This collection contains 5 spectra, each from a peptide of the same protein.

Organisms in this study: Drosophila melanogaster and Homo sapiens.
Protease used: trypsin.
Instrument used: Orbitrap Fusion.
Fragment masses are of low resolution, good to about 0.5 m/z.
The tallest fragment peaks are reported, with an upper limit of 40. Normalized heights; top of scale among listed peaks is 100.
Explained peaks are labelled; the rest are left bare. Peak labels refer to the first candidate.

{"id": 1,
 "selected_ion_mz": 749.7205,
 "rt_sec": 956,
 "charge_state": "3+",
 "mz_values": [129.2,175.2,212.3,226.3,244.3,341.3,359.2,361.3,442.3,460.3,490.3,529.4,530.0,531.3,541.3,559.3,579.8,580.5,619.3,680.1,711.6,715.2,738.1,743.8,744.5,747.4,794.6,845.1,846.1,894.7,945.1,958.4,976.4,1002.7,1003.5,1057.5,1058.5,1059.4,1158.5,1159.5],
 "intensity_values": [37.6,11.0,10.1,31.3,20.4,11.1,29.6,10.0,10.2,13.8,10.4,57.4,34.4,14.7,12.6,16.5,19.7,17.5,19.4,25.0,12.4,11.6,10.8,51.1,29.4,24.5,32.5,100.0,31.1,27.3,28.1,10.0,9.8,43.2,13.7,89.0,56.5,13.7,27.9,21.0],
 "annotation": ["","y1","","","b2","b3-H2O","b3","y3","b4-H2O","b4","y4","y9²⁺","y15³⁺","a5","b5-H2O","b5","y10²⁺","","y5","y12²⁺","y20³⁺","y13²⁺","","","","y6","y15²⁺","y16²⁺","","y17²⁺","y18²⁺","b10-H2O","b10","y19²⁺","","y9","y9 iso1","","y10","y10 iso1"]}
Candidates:
#1 DKDTVTTGASITPNVKEESVR [99%]

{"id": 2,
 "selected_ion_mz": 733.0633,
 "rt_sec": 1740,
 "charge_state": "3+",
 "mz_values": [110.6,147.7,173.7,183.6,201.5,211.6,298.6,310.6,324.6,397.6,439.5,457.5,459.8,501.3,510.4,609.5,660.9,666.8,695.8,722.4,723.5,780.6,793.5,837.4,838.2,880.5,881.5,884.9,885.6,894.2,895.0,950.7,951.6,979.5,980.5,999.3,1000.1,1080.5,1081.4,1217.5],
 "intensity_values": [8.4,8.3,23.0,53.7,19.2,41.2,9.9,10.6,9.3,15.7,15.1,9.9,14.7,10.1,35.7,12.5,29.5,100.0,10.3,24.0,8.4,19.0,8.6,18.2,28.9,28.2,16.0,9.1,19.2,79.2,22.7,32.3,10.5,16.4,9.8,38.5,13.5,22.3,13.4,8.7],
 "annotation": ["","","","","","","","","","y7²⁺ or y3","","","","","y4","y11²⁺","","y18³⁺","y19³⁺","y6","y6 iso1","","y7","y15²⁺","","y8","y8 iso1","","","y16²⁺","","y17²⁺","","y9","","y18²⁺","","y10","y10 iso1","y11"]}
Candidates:
#1 ISPLLDVEIHTVSAPDISYK [99%]

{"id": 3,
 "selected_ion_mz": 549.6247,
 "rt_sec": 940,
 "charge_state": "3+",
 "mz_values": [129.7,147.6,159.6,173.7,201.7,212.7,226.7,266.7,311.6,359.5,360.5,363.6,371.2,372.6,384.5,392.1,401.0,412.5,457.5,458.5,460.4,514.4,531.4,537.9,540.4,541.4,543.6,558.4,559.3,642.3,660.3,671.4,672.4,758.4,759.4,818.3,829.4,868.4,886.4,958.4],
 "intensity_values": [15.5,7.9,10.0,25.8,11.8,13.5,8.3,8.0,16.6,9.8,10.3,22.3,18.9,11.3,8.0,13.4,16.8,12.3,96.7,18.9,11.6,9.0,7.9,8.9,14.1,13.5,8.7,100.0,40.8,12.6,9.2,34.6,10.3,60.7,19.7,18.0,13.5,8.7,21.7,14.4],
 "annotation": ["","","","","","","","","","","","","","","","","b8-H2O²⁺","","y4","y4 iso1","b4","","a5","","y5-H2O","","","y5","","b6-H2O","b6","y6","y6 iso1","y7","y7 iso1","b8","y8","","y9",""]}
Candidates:
#1 DKDTVTTGASITPNVK [99%]

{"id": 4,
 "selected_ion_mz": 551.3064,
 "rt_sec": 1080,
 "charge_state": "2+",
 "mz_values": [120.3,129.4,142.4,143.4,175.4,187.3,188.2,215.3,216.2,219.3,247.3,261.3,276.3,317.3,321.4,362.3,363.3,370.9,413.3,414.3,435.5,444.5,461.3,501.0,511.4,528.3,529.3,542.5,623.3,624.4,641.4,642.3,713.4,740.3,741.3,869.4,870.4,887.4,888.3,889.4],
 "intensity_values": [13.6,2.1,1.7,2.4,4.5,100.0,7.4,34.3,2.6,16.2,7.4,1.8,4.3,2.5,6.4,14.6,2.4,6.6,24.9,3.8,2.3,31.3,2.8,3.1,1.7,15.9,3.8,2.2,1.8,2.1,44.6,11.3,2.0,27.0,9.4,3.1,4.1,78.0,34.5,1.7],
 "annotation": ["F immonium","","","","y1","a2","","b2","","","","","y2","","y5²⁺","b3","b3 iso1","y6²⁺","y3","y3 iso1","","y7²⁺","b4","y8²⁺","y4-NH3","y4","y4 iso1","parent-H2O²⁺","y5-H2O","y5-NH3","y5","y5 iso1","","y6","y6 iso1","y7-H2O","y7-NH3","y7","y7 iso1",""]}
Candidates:
#1 TIFVLDHTR [99%]

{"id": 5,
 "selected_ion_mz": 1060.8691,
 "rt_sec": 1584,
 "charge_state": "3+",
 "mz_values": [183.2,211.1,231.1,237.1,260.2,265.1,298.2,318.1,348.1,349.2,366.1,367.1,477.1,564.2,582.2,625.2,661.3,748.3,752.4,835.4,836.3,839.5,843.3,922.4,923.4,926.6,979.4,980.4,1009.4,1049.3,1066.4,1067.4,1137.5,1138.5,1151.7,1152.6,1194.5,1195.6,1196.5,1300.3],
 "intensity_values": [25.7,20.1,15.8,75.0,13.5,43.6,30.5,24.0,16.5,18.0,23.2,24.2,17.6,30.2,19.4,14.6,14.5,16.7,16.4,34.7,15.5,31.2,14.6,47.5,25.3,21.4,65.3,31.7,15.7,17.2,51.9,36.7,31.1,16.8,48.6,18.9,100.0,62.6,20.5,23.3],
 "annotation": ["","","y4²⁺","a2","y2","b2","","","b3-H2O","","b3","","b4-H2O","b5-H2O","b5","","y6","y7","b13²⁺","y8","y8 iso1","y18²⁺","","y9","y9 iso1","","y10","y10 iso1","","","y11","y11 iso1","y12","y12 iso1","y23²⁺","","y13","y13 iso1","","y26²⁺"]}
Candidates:
#1 TYTESPLSPERLEPISSVGASGSSSSNSLLK [99%]

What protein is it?
Protein asunder (Asun, Q9VEX5, Drosophila melanogaster).

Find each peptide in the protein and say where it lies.
TIFVLDHTR (8-16), ISPLLDVEIHTVSAPDISYK (238-257), TYTESPLSPERLEPISSVGASGSSSSNSLLK (584-614), DKDTVTTGASITPNVK (668-683), DKDTVTTGASITPNVKEESVR (668-688).

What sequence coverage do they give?
81 of 689 amino acid residues (12%).